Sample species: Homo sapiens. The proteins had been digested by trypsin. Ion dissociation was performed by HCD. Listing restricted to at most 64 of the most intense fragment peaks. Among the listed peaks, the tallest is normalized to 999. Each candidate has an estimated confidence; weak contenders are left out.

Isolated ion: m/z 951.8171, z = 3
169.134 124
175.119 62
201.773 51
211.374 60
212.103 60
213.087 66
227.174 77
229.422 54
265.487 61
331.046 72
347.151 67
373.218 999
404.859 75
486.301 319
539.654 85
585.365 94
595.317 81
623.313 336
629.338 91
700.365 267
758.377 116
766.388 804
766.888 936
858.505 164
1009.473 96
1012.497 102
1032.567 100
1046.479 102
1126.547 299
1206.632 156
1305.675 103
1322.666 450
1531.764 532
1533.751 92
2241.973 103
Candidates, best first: {"LISPAM(ox)APGSAGGPVPGGNSSSSSSVVIPTR": "90%"}
Monoisotopic mass: 2852.4338 Da | Mass error: -1.5 ppm | Explained intensity: 78% | Protein: TBC1 domain family member 5 (TBC1D5, Q92609) | Protein positions: 468-498 | Species: Homo sapiens | Measured neutral mass: 2852.429 Da | Order not shown by the fragments: S3-M6, P8-A11, P14-V15, P16-G18, S24-V26, P29-T30
Labelled peaks:
175.12: y1
212.10: int(GGP)
227.17: b2
373.22: y3
486.30: y4
585.37: y5
595.32: y12-NH3 2+
629.34: b6
700.37: b7
766.39: y16 2+
766.89: y16 2+ isotope
858.51: y8
1012.50: b11
1032.57: y10
1126.55: b13
1206.63: y12
1322.67: b15
1531.76: y16
1533.75: b18